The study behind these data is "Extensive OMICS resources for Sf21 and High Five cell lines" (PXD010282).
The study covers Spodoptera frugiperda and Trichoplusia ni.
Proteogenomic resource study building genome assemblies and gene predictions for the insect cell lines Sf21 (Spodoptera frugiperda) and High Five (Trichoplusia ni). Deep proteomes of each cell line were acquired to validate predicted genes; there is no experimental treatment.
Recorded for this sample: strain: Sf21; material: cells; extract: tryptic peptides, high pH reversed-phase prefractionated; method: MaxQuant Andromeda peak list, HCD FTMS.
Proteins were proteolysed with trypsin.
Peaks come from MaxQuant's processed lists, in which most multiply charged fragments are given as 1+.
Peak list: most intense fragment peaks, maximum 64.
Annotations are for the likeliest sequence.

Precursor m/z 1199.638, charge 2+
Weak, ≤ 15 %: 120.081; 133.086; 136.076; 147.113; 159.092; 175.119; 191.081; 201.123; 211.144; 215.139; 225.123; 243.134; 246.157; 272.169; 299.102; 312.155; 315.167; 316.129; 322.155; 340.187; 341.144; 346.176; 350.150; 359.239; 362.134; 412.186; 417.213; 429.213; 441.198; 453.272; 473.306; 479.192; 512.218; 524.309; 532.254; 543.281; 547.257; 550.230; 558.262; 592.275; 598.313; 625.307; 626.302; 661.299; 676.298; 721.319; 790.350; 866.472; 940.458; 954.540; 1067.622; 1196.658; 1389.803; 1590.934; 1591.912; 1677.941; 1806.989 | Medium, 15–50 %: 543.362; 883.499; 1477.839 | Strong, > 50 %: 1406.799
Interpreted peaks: 175.119 is y1 +R, 246.157 is y2 +A, 359.239 is y3 +L, 543.362 is y5 +AL, 883.499 is y9, 954.540 is y10 +A, 1067.622 is y11 +L, 1196.658 is y12 +E, 1406.799 is y14 +PL, 1477.839 is y15 +A, 1590.934 is y16 +L, 1677.941 is y17 +S, 1806.989 is y18 +E, 350.150 is b2 +YW, 479.192 is b3 +E, 592.275 is b4 +L, 721.319 is b5 +E, 866.472 is y9-NH3, 322.155 is a2, 201.123 is internal-SL, 211.144 is internal-PL, 215.139 is internal-EL-CO, 225.123 is internal-EL-H2O, 243.134 is internal-EL, 316.129 is internal-WE, 340.187 is internal-PLE, 341.144 is internal-PGAD, 429.213 is internal-WEL, 453.272 is internal-PLEL, 524.309 is internal-PLELA, 136.076 is imm(Y), 159.092 is imm(W)
Candidate: YWELESLAPLELAPGADALLAR
Chance of being right: 0.99
Share of listed intensity explained: 84%